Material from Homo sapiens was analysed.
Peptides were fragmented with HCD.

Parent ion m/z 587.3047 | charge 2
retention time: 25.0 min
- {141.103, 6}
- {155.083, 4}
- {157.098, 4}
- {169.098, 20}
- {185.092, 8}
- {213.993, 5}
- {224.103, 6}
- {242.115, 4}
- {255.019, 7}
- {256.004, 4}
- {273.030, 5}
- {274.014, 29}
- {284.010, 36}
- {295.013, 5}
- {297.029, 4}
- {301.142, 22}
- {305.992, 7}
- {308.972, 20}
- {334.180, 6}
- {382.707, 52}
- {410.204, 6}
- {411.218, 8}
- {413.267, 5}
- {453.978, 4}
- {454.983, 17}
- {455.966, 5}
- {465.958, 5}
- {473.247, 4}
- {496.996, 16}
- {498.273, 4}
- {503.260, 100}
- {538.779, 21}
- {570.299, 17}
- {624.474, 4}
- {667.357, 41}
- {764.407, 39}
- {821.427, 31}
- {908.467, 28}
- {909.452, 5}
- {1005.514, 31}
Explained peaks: a2 (141.10) | internal GP (155.08) | internal PS-CO (157.10) | b2 (169.10) | internal PS (185.09) | internal PSG-H2O (224.10) | internal PSG (242.12) | y7^2+ (334.18) | y8^2+ (382.71) | b5 (410.20) | y9^2+ (411.22) | y5 (473.25) | y11^2+ (503.26) | y12^2+ (538.78) | y6 (570.30) | y7 (667.36) | y8 (764.41) | y9 (821.43) | y10 (908.47) | y11 (1005.51)
Proposed peptide: PAPSGPPPPGSGR (very strong)
Modified residues: none
Elemental formula: C51H80N16O16
Calculated monoisotopic mass: 1172.5938 Da
Precursor error: +0.9 ppm
Share of listed intensity explained: 67%
From protein: Receptor expression-enhancing protein 1 (REEP1, Q9H902)
Observed mass: 1172.595 Da